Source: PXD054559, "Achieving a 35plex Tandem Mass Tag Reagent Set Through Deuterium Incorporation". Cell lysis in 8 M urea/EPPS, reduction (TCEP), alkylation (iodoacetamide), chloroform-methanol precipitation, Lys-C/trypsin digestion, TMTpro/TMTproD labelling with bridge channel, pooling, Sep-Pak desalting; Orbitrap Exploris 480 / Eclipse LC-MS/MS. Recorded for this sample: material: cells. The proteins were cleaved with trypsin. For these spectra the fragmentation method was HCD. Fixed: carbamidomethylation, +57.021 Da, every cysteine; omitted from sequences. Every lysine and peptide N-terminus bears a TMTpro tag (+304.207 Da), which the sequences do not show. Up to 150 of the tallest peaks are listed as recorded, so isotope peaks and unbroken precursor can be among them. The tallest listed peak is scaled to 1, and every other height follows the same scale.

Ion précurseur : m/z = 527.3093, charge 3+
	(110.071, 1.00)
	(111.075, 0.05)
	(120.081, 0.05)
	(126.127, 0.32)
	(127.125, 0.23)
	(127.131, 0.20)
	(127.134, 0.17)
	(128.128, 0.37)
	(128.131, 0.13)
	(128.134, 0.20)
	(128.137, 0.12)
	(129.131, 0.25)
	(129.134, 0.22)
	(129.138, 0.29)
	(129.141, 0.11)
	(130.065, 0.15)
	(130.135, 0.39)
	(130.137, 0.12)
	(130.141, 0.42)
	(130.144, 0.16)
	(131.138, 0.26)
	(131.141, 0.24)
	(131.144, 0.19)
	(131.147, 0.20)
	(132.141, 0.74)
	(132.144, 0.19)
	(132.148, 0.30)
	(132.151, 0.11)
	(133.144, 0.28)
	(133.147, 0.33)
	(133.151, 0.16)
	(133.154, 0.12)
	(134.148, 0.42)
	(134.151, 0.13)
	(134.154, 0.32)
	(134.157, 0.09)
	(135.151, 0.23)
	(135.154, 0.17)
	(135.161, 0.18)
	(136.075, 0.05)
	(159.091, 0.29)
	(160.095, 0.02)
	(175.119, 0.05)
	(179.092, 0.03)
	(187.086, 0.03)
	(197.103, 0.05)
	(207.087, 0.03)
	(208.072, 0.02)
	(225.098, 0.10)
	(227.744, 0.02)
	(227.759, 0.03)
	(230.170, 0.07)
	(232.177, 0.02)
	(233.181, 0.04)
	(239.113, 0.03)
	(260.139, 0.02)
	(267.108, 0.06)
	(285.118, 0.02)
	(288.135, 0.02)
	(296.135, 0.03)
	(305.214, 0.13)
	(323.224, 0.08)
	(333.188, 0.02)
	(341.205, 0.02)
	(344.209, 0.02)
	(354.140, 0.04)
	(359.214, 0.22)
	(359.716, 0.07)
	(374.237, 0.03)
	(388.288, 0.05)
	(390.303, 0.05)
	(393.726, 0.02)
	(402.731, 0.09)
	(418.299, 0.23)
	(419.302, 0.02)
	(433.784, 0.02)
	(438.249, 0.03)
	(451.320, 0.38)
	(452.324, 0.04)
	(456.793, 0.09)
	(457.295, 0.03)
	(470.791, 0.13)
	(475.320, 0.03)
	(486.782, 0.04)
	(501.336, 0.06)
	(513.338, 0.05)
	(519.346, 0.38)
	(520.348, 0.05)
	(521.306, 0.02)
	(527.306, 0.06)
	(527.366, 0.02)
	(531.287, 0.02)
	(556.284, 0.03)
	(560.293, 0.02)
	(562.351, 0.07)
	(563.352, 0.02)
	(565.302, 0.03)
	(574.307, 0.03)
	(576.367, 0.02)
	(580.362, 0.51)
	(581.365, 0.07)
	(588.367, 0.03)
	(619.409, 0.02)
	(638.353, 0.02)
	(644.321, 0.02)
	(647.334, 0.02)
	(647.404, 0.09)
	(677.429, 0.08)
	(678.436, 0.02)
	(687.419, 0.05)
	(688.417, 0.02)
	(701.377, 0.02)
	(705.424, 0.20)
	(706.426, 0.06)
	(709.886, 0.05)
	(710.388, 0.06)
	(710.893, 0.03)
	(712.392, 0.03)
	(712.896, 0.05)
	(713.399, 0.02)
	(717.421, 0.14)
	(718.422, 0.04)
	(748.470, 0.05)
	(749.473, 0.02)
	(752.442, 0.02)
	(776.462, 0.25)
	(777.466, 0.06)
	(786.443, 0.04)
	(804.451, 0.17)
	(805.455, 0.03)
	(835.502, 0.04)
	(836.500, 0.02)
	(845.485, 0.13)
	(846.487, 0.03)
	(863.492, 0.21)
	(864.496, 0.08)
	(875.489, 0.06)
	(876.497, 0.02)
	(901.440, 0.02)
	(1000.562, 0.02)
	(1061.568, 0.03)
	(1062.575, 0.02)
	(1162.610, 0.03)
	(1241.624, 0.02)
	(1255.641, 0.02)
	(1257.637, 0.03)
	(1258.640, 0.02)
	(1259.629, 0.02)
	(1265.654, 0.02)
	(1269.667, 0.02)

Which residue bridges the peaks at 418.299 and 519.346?
The difference is 101.047, which corresponds to threonine (T), residue mass 101.048.

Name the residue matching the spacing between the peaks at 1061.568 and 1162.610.
Measured gap 101.042 versus residue mass 101.048: a match to threonine (T).

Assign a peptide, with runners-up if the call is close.
LTWASHEK
P(correct): 99%

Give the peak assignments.
451.32	y1
580.36	y2
717.42	y3
359.21	y3^2
804.45	y4
402.73	y4^2
875.49	y5
438.25	y5^2
1061.57	y6
531.29	y6^2
1162.61	y7
418.30	b1
519.35	b2
705.42	b3
776.46	b4
863.49	b5
565.30	b7^2
562.35	y2-H2O
786.44	y4-H2O
393.73	y4-H2O^2
501.34	b2-H2O
687.42	b3-H2O
845.49	b5-H2O
390.30	a1
677.43	a3
748.47	a4
835.50	a5
521.31	p-H2O^3
527.31	p^3
197.10	int. SH-CO
207.09	int. SH-H2O
225.10	int. SH
239.11	int. HE-CO
260.14	int. TW-CO
267.11	int. HE
288.14	int. TW
296.14	int. ASH
354.14	int. SHE
110.07	Imm-H
159.09	Imm-W
305.21	cleaved tag
126.13	reporter ion
127.13	reporter ion
127.13	reporter ion
127.13	reporter ion
128.13	reporter ion
128.13	reporter ion
128.13	reporter ion
128.14	reporter ion
129.13	reporter ion
129.13	reporter ion
129.14	reporter ion
129.14	reporter ion
130.14	reporter ion
130.14	reporter ion
130.14	reporter ion
130.14	reporter ion
131.14	reporter ion
131.14	reporter ion
131.14	reporter ion
131.15	reporter ion
132.14	reporter ion
132.14	reporter ion
132.15	reporter ion
132.15	reporter ion
133.14	reporter ion
133.15	reporter ion
133.15	reporter ion
133.15	reporter ion
134.15	reporter ion
134.15	reporter ion
134.15	reporter ion
134.16	reporter ion
135.15	reporter ion
135.15	reporter ion
135.16	reporter ion
111.08	Imm-H iso1
160.10	Imm-W iso1
359.72	y3^2 iso1
419.30	b1 iso1
452.32	y1 iso1
520.35	b2 iso1
563.35	y2-H2O iso1
581.37	y2 iso1
678.44	a3 iso1
688.42	b3-H2O iso1
706.43	b3 iso1
718.42	y3 iso1
749.47	a4 iso1
777.47	b4 iso1
805.46	y4 iso1
836.50	a5 iso1
846.49	b5-H2O iso1
864.50	b5 iso1
876.50	y5 iso1
1062.58	y6 iso1

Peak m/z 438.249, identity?
What appears at m/z 438.249 is y5^2, namely the last 5 residues (ASHEK), charge 2+.

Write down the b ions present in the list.
b1, b2, b3, b4, b5 and b7.

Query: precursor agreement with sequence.
Calculation gives m/z 527.3078, hence an error of +2.9 ppm.